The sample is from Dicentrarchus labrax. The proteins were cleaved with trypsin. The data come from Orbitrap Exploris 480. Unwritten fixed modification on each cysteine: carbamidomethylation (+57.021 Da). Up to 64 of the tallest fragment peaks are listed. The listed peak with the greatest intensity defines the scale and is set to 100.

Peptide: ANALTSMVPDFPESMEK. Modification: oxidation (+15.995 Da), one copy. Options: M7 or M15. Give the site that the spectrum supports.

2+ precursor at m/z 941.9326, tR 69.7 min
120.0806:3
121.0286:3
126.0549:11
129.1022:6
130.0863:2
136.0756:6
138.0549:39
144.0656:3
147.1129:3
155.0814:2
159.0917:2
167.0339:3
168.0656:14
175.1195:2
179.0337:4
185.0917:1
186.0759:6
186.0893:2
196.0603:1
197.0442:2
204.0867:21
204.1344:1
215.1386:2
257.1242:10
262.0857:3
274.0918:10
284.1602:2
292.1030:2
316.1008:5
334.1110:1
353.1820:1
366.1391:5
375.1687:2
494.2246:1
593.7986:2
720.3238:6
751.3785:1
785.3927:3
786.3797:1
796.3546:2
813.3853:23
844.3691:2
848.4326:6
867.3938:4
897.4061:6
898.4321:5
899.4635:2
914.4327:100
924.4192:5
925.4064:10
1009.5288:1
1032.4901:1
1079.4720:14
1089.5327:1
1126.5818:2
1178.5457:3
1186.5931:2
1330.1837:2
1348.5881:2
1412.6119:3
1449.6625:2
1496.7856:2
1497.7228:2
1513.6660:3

For y6 at 720.3238, y7 at 867.3938 and y9 at 1079.4720, M7 gives a match and placement on M15 gives none. site: M7 | peptide: ANALTSM[Oxidation]VPDFPESMEK.

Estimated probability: 0.99
Matched peaks: [(120.0806, "F immonium"), (129.1022, "y1-H2O"), (130.0863, "y1-NH3"), (147.1129, "y1"), (186.0893, "b2"), (257.1242, "b3"), (353.1820, "b4-NH3"), (494.2246, "y4"), (720.3238, "y6"), (786.3797, "b8-H2O"), (867.3938, "y7"), (897.4061, "y16-H2O++"), (1079.4720, "y9"), (1178.5457, "y10"), (1412.6119, "y12"), (1449.6625, "y13-CH4SO"), (1513.6660, "y13")]